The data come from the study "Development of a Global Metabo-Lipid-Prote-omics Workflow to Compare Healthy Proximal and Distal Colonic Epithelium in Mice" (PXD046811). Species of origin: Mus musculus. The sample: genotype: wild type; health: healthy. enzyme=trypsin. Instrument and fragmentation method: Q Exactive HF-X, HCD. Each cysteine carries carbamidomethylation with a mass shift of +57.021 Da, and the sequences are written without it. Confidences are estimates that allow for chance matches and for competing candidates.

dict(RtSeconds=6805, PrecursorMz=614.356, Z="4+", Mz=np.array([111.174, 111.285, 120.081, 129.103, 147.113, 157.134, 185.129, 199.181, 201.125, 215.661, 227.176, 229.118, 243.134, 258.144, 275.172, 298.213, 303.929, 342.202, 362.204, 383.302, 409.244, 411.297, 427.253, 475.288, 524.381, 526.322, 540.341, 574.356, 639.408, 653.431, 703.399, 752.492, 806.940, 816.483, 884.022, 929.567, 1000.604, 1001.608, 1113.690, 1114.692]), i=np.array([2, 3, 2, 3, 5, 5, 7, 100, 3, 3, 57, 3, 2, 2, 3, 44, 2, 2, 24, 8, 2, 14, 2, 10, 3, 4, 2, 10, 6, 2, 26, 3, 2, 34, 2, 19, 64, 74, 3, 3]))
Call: IIDSLFNTVTDKKIAILGFAFK (prob. 60%)
Fragment ions: 120.081 (F immonium); 129.103 (y_1-H2O); 147.113 (y_1); 199.181 (a_2); 227.176 (b_2); 298.213 (internal IAI); 342.202 (b_3); 411.297 (internal IAIL)